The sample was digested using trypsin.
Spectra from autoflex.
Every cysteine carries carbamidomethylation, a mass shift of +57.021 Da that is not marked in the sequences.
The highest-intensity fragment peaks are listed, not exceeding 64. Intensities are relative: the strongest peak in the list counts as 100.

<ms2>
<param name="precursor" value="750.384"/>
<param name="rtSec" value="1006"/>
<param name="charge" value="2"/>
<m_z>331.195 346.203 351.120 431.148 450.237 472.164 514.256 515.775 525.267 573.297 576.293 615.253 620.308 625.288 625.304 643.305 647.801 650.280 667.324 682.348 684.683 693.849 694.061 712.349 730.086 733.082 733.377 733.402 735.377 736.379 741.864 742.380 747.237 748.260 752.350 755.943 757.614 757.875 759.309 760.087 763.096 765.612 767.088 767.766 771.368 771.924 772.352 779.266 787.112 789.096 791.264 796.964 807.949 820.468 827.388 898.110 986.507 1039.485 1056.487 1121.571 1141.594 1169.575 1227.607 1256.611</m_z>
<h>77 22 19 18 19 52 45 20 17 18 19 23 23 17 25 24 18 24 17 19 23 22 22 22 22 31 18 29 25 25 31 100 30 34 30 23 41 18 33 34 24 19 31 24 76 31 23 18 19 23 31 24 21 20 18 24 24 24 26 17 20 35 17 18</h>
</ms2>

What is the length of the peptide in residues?
Length: 13 residues.

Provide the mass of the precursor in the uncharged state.
(m/z − 1.00728) × 2 = 1498.753 Da.

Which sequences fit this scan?
RLEDEQPSTLSPK (near certain)

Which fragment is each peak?
- y3, 331.195
- b6, 771.368
- b4, 514.256
- b10, 1169.575
- prec-NH3++, 741.864
- b9, 1056.487
- b9-NH3, 1039.485
- y9, 986.507
- b5, 643.305
- b10-H2O++, 576.293
- b11, 1256.611
- b5-H2O, 625.288

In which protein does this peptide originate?
Isoform 2 of Calcium-activated potassium channel subunit alpha-1 (KCNMA1, Q12791-2), residues 697 to 709.

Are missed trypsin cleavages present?
Uncut after R1; total 1.